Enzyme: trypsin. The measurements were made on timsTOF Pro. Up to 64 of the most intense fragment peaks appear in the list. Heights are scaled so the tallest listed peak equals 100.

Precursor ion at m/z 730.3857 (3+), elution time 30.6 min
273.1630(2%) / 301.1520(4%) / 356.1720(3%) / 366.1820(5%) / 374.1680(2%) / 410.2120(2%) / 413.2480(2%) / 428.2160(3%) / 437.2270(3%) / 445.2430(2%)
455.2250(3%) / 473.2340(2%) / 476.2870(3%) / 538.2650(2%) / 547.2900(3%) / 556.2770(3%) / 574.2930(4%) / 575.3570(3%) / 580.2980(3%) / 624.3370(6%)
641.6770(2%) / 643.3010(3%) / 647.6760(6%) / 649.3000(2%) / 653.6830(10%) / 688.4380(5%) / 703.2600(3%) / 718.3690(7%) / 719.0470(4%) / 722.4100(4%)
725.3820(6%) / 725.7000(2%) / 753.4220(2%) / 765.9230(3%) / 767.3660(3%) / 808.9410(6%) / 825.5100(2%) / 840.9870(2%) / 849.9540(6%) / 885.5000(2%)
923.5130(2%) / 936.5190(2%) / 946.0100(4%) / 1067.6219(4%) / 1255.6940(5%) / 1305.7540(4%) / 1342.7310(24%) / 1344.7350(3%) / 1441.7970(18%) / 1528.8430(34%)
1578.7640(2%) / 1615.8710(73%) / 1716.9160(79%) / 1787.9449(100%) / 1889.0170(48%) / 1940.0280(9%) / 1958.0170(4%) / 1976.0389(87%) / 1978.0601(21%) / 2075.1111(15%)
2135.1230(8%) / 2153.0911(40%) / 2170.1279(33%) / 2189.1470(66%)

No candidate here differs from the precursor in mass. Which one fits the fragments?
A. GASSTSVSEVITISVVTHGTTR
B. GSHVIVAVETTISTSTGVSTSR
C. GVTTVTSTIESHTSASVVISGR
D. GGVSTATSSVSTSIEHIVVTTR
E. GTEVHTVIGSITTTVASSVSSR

D, which is GGVSTATSSVSTSIEHIVVTTR. Series b and y, matched ions: 0 for A, 0 for B, 1 for C, 19 for D and 0 for E.

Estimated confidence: 99%
Assigned peaks: b4 at 301.1520, y7++ at 413.2480, a6 at 445.2430, b6-H2O at 455.2250, b6 at 473.2340, y4 at 476.2870, b7-H2O at 556.2770, b7 at 574.2930, y5 at 575.3570, b8-H2O at 643.3010, y6 at 688.4380, y7 at 825.5100, y16-H2O++ at 849.9540, y8-H2O at 936.5190, y9 at 1067.6219, y11 at 1255.6940, y12 at 1342.7310, y13 at 1441.7970, y14 at 1528.8430, y15 at 1615.8710, y16 at 1716.9160, y17 at 1787.9449, y18 at 1889.0170, y19-H2O at 1958.0170, y19 at 1976.0389, y20 at 2075.1111, p at 2189.1470